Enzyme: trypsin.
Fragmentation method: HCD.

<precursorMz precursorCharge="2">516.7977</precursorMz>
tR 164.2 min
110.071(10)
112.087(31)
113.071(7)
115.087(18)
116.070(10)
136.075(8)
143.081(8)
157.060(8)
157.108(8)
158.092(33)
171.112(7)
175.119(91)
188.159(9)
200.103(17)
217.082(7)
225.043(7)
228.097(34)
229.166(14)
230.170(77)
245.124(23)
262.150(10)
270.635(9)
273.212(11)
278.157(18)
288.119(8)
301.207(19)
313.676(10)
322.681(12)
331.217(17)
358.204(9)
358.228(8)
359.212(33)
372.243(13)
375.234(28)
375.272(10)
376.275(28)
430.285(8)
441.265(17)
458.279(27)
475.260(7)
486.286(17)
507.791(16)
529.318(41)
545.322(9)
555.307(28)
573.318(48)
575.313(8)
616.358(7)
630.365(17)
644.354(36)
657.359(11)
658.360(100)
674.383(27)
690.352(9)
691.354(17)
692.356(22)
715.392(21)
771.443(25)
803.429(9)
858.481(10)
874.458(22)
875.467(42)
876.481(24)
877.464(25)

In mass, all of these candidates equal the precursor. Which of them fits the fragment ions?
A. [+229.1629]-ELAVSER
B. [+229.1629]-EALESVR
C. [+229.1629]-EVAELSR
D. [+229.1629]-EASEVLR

[+229.1629]-EVAELSR, labeled C. Matched b and y ions by option: 4 for A, 4 for B, 11 for C and 4 for D.

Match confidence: very strong, 99%
Ions assigned: 112.09 is imm R-NH3, 157.11 is y(1)-H2O, 158.09 is y(1)-NH3, 175.12 is y(1), 230.17 is cleaved tag, 245.12 is y(2)-NH3, 262.15 is y(2), 331.22 is a(1), 358.20 is y(3)-NH3, 359.21 is b(1), 375.23 is y(3), 430.29 is a(2), 458.28 is b(2), 507.79 is precursor-H2O++, 529.32 is b(3), 575.31 is y(5), 630.37 is a(4), 657.36 is y(6)-NH3, 658.36 is b(4), 674.38 is y(6), 771.44 is b(5), 858.48 is b(6)